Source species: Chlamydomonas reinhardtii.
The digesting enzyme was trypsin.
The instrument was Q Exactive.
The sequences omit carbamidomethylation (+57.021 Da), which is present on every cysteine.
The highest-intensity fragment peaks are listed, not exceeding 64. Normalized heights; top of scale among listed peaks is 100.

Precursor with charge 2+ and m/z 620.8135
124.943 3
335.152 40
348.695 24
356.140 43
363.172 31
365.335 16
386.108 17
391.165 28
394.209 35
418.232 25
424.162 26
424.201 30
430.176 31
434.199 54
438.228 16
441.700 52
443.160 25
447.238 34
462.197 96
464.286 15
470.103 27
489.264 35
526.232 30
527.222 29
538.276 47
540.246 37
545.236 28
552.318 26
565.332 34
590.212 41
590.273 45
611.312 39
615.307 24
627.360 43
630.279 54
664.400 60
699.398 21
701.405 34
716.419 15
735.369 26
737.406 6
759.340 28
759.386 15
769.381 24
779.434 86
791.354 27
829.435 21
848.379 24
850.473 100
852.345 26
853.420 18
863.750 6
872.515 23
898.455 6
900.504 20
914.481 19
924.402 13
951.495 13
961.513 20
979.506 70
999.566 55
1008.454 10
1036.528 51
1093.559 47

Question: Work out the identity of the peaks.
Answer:
391.17	b4
434.20	a5
462.20	b5
464.29	y4
538.28	y11-H2O^2
664.40	y6
759.34	b8-H2O
779.43	y7
850.47	y8
924.40	b9
961.51	y9-H2O
979.51	y9
1036.53	y10
1093.56	y11

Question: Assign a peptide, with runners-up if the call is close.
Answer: FGGEADLSFAVK, probability 0.99